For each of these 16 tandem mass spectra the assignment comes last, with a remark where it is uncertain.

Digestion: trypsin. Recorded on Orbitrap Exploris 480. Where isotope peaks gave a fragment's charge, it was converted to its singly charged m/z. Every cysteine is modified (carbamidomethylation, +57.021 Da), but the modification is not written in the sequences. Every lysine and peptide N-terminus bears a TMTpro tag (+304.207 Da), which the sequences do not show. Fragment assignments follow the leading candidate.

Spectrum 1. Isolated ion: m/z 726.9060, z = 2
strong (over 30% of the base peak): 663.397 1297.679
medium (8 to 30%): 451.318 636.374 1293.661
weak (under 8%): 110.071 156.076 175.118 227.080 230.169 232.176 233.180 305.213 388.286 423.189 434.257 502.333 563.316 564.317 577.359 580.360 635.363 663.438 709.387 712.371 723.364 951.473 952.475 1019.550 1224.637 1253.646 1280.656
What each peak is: 175.118 y1, 305.213 intact tag, 434.257 b1, 502.333 y4, 723.364 b4, 951.473 b6, 1019.550 y9
Proposed peptide: EMGTVELLTR (90%)
Calculated monoisotopic mass: 1451.7979 Da
Precursor error: -0.3 ppm
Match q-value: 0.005
Neutral mass: 1451.797 Da

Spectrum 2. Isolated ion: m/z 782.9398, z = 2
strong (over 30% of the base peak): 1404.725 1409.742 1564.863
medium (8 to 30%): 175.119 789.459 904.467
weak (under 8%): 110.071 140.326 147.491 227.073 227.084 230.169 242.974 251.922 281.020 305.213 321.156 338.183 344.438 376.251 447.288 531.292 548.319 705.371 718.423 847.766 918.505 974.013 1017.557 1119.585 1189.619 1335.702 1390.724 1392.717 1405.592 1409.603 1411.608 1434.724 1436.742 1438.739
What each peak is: 175.119 y1, 305.213 intact tag, 321.156 y2-NH3, 338.183 y2, 376.251 b1, 447.288 b2, 531.292 y4-NH3, 548.319 y4, 718.423 y6, 789.459 y7, 904.467 b7, 918.505 y8, 1017.557 b8, 1189.619 y11, 1564.863 p
Proposed peptide: AAAEEAGLPLYR (99%)
Calculated monoisotopic mass: 1563.8581 Da
Precursor error: +4.4 ppm
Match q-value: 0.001
Neutral mass: 1563.865 Da

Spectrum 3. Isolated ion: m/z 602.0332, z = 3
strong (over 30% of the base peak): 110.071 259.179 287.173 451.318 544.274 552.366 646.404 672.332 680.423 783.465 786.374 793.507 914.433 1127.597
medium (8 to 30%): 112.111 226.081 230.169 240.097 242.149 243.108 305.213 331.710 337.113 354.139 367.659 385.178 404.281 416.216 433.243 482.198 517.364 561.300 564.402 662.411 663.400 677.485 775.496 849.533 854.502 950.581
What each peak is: 110.071 H immonium, 305.213 intact tag, 404.281 b1, 451.318 y1, 517.364 b2, 564.402 y2, 646.404 b3, 677.485 y3, 783.465 b4, 849.533 y5, 854.502 b5, 950.581 y6, 1127.597 b8
Proposed peptide: VIEHATGDLIK (99%)
Calculated monoisotopic mass: 1803.0751 Da
Precursor error: +1.5 ppm
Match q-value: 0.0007
Neutral mass: 1803.078 Da

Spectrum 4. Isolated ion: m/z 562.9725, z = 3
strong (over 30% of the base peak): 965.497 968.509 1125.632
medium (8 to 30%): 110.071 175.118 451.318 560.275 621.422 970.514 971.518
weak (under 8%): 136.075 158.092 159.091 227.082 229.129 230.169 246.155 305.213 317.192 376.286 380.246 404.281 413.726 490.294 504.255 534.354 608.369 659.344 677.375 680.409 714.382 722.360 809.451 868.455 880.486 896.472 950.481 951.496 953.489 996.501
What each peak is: 305.213 intact tag, 413.726 y4++, 451.318 y1, 677.375 b4
Proposed peptide: AETAPSPM[Oxidation]MK (60%); or AETAPSPMM[Oxidation]K (30%)
Same sequence; the site is what is uncertain.
Neutral mass: 1685.896 Da

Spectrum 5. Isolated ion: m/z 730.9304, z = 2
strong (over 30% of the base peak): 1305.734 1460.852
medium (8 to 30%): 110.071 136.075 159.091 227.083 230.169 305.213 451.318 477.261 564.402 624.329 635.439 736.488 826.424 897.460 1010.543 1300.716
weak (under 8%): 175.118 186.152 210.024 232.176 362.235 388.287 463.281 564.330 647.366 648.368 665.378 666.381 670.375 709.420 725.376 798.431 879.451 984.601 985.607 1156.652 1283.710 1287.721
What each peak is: 305.213 intact tag, 362.235 b1, 451.318 y1, 477.261 b2, 564.402 y2, 624.329 b3, 635.439 y3, 725.376 b4, 736.488 y4, 798.431 a5, 826.424 b5, 879.451 b6-H2O, 897.460 b6, 984.601 y6, 1010.543 b7, 1460.852 p
Proposed peptide: GDFTTALK (98%)
Calculated monoisotopic mass: 1459.8532 Da
Precursor error: -4.7 ppm
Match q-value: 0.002
Neutral mass: 1459.846 Da

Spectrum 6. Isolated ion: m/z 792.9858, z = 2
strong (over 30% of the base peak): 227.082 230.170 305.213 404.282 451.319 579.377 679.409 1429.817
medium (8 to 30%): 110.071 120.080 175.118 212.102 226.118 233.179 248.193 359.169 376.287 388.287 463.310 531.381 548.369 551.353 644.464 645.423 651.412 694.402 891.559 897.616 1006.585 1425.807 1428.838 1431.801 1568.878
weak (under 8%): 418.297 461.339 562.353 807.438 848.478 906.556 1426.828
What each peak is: 120.080 F immonium, 305.213 intact tag, 376.287 a1, 404.282 b1, 451.319 y1, 551.353 b2, 562.353 y2-NH3, 579.377 y2, 651.412 a3, 679.409 b3, 694.402 y3, 891.559 b5, 906.556 y5, 1006.585 b6
Proposed peptide: VFQLVDQK (90%)
Calculated monoisotopic mass: 1583.9532 Da
Precursor error: +2.4 ppm
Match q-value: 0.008
Neutral mass: 1583.957 Da

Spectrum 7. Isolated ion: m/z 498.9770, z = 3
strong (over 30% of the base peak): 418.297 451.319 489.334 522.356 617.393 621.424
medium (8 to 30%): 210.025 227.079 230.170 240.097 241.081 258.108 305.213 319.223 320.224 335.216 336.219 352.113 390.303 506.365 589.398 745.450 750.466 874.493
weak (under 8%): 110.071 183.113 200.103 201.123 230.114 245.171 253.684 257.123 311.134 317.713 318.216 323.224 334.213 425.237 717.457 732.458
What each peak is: 200.103 int. AQ, 230.114 int. QE-CO, 240.097 int. QE-H2O, 257.123 int. QQ, 258.108 int. QE, 305.213 intact tag, 390.303 a1, 418.297 b1, 451.319 y1, 489.334 b2, 522.356 y2, 589.398 a3, 617.393 b3, 621.424 y3, 717.457 a4, 732.458 y4-H2O, 745.450 b4, 750.466 y4, 874.493 b5
Proposed peptide: LAQQEVAK (99%)
Calculated monoisotopic mass: 1493.9063 Da
Precursor error: +1.9 ppm
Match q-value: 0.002
Neutral mass: 1493.909 Da

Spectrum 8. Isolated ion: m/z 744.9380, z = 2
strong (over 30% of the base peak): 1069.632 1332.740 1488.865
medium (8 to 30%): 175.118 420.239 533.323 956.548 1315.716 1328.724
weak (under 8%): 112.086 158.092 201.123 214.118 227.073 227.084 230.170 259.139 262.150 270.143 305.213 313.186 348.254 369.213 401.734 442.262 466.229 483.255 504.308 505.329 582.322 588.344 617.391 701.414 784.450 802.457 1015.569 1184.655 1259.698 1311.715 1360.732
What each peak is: 112.086 R-NH3 immonium, 158.092 y1-NH3, 175.118 y1, 259.139 y2-NH3, 270.143 int. PAT, 305.213 intact tag, 313.186 int. VNV, 369.213 int. PATV, 420.239 b1, 483.255 int. PATVN, 505.329 a2, 533.323 b2, 582.322 int. PATVNV, 588.344 y5, 701.414 b4, 784.450 b5-H2O, 802.457 b5, 956.548 y9, 1015.569 b7, 1069.632 y10, 1488.865 p
Proposed peptide: DIPATVNVVTR (98%)
Calculated monoisotopic mass: 1487.8632 Da
Precursor error: -1.2 ppm
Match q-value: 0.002
Neutral mass: 1487.861 Da

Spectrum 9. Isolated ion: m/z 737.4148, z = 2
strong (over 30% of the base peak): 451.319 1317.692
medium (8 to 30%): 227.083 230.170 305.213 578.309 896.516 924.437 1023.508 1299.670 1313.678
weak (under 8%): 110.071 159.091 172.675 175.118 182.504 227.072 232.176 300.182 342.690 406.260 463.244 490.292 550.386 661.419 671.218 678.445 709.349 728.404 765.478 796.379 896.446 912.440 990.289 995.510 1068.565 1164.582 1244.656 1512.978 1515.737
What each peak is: 305.213 intact tag, 406.260 b1, 451.319 y1, 550.386 y2, 578.309 b3, 661.419 y3-NH3, 678.445 y3, 709.349 b4, 728.404 p-H2O++, 765.478 y4, 796.379 b5, 896.446 a6, 896.516 y5, 924.437 b6, 995.510 a7, 1023.508 b7, 1068.565 y7
Proposed peptide: TGDMSQVK (95%)
Calculated monoisotopic mass: 1472.8154 Da
Precursor error: -0.2 ppm
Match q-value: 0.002
Neutral mass: 1472.815 Da

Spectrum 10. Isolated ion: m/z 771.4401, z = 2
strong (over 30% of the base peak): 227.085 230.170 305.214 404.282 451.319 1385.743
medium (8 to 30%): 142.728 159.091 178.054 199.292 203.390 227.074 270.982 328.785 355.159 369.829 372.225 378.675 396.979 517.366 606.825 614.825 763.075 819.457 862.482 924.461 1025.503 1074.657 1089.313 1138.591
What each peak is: 305.214 intact tag, 404.282 b1, 451.319 y1, 517.366 b2, 862.482 b5, 924.461 y5, 1025.503 y6, 1138.591 y7
Proposed peptide: VLTEDNDK (85%)
Calculated monoisotopic mass: 1540.8594 Da
Precursor error: +4.1 ppm
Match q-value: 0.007
Neutral mass: 1540.866 Da

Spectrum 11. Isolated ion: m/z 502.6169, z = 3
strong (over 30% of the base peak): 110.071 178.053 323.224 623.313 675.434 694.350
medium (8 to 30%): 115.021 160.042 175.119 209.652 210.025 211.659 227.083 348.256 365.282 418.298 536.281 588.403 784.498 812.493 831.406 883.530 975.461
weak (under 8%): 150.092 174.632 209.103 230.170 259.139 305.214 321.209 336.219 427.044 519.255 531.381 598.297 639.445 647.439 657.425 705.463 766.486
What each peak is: 110.071 H immonium, 175.119 y1, 209.103 int. HA, 259.139 y2-NH3, 305.214 intact tag, 418.298 b1, 519.255 y4-NH3, 531.381 b2, 536.281 y4, 588.403 b3, 623.313 y5, 647.439 a4, 657.425 b4-H2O, 675.434 b4, 694.350 y6, 784.498 a5, 812.493 b5, 831.406 y7, 883.530 b6, 975.461 y9
Proposed peptide: LIGSHASPYTR (99%)
Calculated monoisotopic mass: 1504.8323 Da
Precursor error: -2.3 ppm
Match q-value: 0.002
Neutral mass: 1504.829 Da

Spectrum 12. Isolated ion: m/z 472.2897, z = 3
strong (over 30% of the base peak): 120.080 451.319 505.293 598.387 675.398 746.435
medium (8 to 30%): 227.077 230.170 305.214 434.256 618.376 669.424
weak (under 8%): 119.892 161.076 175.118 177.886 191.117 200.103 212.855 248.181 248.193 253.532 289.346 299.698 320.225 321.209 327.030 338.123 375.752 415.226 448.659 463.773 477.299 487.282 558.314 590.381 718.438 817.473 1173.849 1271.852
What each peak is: 120.080 F immonium, 200.103 int. GAA, 299.698 y2++, 305.214 intact tag, 434.256 b1, 451.319 y1, 477.299 a2, 487.282 b2-H2O, 505.293 b2, 590.381 a3, 598.387 y2, 618.376 b3, 669.424 y3, 675.398 b4, 718.438 a5, 746.435 b5, 817.473 b6
Proposed peptide: EAIGAAFK (95%)
Calculated monoisotopic mass: 1413.8477 Da
Precursor error: -0.3 ppm
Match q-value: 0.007
Neutral mass: 1413.847 Da

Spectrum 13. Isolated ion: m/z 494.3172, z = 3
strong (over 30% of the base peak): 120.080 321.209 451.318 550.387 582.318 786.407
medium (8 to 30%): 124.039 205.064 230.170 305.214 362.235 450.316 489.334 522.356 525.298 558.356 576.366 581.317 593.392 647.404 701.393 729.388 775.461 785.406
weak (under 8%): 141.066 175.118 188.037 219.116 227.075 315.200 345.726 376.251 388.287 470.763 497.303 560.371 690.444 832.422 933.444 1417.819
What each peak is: 305.214 intact tag, 376.251 b1, 451.318 y1, 489.334 b2, 522.356 y2, 558.356 b3-H2O, 576.366 b3, 593.392 y3, 647.404 b4, 775.461 b5
Proposed peptide: ALSAQLAAK (99%)
Calculated monoisotopic mass: 1479.9270 Da
Precursor error: +1.9 ppm
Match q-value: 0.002
Neutral mass: 1479.930 Da

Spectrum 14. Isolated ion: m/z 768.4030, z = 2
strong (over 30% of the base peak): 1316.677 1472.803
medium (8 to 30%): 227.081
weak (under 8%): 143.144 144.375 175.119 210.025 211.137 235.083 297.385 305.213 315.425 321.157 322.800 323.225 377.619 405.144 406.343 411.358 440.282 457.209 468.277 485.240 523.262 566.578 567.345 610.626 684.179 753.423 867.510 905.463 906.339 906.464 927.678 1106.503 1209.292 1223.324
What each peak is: 175.119 y1, 305.213 intact tag, 321.157 y2-NH3, 440.282 a1, 468.277 b1, 523.262 y4, 567.345 b2, 753.423 b3, 905.463 y7-CH4SO
Proposed peptide: YVWLM[Oxidation]GQYR (80%)
Neutral mass: 1534.791 Da

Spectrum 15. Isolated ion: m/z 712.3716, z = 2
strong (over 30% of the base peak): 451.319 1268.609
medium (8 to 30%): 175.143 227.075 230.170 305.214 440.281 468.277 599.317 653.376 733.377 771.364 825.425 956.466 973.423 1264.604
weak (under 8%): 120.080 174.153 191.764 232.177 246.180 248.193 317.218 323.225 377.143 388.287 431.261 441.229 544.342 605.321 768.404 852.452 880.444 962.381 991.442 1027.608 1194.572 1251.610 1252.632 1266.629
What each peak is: 305.214 intact tag, 440.281 a1, 451.319 y1, 468.277 b1, 599.317 b2, 653.376 y3, 768.404 y4, 771.364 b4, 825.425 y5, 956.466 y6, 973.423 b6
Proposed peptide: YMGDSDK (85%)
Calculated monoisotopic mass: 1422.7310 Da
Precursor error: -1.7 ppm
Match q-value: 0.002
Neutral mass: 1422.729 Da

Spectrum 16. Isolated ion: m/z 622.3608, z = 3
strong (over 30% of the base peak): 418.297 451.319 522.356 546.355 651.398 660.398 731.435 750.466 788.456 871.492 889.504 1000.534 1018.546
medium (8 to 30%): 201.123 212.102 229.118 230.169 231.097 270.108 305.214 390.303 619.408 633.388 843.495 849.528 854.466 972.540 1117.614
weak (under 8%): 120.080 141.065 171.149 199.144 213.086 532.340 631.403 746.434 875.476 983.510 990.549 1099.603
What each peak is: 305.214 intact tag, 390.303 a1, 418.297 b1, 451.319 y1, 522.356 y2, 546.355 b2, 633.388 b3
Proposed peptide: IQSDPQAWLAK (45%)
Neutral mass: 1864.061 Da